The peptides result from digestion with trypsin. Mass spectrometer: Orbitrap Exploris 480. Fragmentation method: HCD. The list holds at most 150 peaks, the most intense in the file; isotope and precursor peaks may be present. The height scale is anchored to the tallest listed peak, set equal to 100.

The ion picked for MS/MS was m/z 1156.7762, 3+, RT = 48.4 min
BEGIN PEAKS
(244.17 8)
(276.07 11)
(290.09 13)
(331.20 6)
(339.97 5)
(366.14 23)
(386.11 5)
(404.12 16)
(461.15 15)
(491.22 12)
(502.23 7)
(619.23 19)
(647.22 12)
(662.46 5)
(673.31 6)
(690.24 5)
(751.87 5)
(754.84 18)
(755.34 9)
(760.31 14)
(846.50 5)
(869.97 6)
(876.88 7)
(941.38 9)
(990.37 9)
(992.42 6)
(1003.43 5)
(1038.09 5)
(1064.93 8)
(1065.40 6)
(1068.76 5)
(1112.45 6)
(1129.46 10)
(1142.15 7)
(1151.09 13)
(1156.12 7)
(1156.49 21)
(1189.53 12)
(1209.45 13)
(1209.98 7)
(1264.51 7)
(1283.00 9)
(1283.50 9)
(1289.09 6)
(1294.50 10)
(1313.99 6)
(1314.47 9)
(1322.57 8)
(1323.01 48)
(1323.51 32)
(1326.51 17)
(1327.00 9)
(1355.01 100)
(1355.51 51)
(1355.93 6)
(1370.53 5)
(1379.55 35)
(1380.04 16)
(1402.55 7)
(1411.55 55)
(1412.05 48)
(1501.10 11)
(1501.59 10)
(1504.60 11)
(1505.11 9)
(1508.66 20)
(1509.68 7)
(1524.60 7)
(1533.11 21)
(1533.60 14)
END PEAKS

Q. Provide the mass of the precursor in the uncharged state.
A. Using (m/z − 1.00728) × 3, the mass is 3467.307 Da.

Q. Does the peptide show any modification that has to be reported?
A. Yes. Reportable: carbamidomethylation on C1, oxidation on M9, carbamidomethylation on C10, carbamidomethylation on C12 and carbamidomethylation on C25.

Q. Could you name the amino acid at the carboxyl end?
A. Lysine (K)

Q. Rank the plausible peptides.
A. C(+57.02)DQGWLGSM(+15.99)C(+57.02)EC(+57.02)SEEDYRPSQQEEC(+57.02)SPK
Posterior probability: 99%

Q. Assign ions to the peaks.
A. 244.17 -> y2, 276.07 -> b2, 331.20 -> y3, 386.11 -> b3-H2O, 404.12 -> b3, 461.15 -> b4, 491.22 -> y4, 619.23 -> a5, 647.22 -> b5, 673.31 -> y11 2+, 754.84 -> y12 2+, 755.34 -> y12 2+ M+1, 760.31 -> b6, 876.88 -> y14 2+, 1064.93 -> y17 2+, 1129.46 -> y18 2+, 1151.09 -> p-NH3 3+, 1189.53 -> y10, 1209.45 -> y19 2+, 1283.00 -> y20 2+, 1283.50 -> y20 2+ M+1, 1294.50 -> y21-CH4SO 2+, 1323.01 -> y22-CH4SO 2+, 1323.51 -> y22-CH4SO 2+ M+1, 1326.51 -> y21 2+, 1327.00 -> y21 2+ M+1, 1355.01 -> y22 2+, 1355.51 -> y22 2+ M+1, 1379.55 -> y23-CH4SO 2+, 1380.04 -> y23-CH4SO 2+ M+1, 1402.55 -> y23-H2O 2+, 1411.55 -> y23 2+, 1412.05 -> y23 2+ M+1, 1501.10 -> y25-CH4SO 2+, 1501.59 -> y25-CH4SO 2+ M+1, 1504.60 -> y24 2+, 1505.11 -> y24 2+ M+1, 1508.66 -> y12, 1524.60 -> y25-NH3 2+, 1533.11 -> y25 2+, 1533.60 -> y25 2+ M+1